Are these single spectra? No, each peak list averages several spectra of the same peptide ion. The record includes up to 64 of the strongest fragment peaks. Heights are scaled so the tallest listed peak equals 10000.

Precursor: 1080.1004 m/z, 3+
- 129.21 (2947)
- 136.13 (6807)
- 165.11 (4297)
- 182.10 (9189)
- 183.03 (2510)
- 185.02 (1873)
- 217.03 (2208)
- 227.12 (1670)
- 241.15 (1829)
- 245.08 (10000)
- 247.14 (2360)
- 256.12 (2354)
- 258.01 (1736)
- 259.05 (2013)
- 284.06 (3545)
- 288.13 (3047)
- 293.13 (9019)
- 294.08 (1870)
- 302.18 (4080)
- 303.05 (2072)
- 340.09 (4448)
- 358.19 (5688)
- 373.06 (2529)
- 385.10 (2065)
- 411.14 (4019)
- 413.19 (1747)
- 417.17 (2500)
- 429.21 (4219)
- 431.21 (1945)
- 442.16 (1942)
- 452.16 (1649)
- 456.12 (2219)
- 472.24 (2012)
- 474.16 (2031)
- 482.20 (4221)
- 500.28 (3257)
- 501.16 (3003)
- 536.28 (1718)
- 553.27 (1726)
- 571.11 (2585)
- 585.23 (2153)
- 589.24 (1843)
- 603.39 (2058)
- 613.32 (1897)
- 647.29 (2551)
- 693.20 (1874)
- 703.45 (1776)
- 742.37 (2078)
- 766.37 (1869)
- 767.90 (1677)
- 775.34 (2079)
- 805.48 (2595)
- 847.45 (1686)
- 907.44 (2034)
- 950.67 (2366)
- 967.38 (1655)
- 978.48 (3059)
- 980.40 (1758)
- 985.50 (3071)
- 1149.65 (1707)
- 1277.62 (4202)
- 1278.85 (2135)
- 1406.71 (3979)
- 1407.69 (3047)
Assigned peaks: 182.10 -> y(1) +Y, 245.08 -> b(2) +ED, 358.19 -> b(3) +L, 429.21 -> b(4) +A, 500.28 -> b(5) +A, 613.32 -> b(6) +L, 742.37 -> b(7) +E, 985.50 -> b(9) +KD, 1277.62 -> b(11) +YE, 1406.71 -> b(12) +E, 293.13 -> y(2)-H2O, 766.37 -> y(7)-H2O, 227.12 -> b(2)-H2O, 482.20 -> b(5)-H2O, 217.03 -> a(2), 472.24 -> a(5), 136.13 -> imm(Y), 1407.69 -> b(12) M+1
Putative peptide: EDLAALEKDYEEVGAEFDEGEDGDEGDEY
P(correct): 0.45
Other contenders: EDLAALEKDYEEVGAEFDEGEEGDDGDEY (confidence 0.45)
Different peptides fit this precursor.

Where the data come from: The sample is from Zea mays. Fragmentation mode: HCD. Fragments were measured at unit resolution, so match them within 0.5 m/z.